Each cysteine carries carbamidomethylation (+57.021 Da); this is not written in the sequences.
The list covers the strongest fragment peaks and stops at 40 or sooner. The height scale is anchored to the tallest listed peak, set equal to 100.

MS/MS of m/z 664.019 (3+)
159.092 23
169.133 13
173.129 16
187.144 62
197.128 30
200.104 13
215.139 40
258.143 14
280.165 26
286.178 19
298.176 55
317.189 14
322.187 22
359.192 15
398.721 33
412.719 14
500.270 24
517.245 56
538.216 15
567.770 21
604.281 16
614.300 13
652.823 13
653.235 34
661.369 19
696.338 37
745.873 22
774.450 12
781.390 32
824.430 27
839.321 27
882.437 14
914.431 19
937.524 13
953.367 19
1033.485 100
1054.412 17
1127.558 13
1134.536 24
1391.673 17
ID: LTTIAVSGLTPGHQYEFR
Chance of being right: 0.99
Intensity explained: 57%
Protein match: non-specific serine/threonine protein kinase (PSYICH_LOCUS4557, A0A9P0CR31)
Precursor neutral mass: 1989.035 Da
Annotation: 322.187 [y2]; 1033.485 [y8]; 517.245 [y8(2+)]; 1134.536 [y9]; 567.770 [y9(2+)]; 652.823 [y11(2+)]; 1391.673 [y12]; 696.338 [y12(2+)]; 745.873 [y13(2+)]; 781.390 [y14(2+)]; 215.139 [b2]; 197.128 [b2-H2O]; 298.176 [b3-H2O]; 187.144 [a2]; 258.143 [int. AVS]; 286.178 [int. TIA]; 359.192 [int. SGLT]

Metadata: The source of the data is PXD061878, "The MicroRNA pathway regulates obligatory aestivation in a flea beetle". Source species: Psylliodes chrysocephalus. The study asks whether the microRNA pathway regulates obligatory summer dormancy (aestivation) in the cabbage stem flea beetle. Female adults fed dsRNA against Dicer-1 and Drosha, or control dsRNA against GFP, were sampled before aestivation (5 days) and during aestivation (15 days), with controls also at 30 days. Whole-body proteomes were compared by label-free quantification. Cleaved with trypsin. Tandem mass spectra were obtained on Q Exactive by means of HCD fragmentation.